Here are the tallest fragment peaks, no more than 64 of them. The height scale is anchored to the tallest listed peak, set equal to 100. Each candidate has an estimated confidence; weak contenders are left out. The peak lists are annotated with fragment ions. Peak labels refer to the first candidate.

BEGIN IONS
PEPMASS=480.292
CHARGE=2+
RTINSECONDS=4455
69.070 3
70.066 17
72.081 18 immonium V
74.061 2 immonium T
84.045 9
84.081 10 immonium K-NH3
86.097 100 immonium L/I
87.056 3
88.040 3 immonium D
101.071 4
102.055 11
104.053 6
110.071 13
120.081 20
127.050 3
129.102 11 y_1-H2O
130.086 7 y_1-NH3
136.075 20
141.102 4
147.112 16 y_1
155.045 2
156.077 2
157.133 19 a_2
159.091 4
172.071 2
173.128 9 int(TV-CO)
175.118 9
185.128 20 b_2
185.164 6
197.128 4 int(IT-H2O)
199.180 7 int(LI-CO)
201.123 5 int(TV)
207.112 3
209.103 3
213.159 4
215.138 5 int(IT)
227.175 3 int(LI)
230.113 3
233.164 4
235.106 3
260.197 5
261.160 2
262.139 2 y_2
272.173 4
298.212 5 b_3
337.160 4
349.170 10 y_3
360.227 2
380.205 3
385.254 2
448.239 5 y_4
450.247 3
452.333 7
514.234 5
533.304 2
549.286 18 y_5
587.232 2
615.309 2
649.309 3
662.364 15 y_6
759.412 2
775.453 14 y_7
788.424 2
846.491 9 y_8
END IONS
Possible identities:
1) IALITVSDK (confidence 99%)
Modified residues: none | Chemical formula: C43H78N10O14 | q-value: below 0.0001 | Species: Mus musculus | Order not shown by the fragments: none

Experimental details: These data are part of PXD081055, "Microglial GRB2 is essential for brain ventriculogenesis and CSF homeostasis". In terms of species, the sample is from Mus musculus. The sample: material: whole brain; genotype: wild type (Grb2 fl/fl control). Digestion was done with trypsin. Peptides were fragmented with HCD and the spectra were recorded on Q Exactive Plus.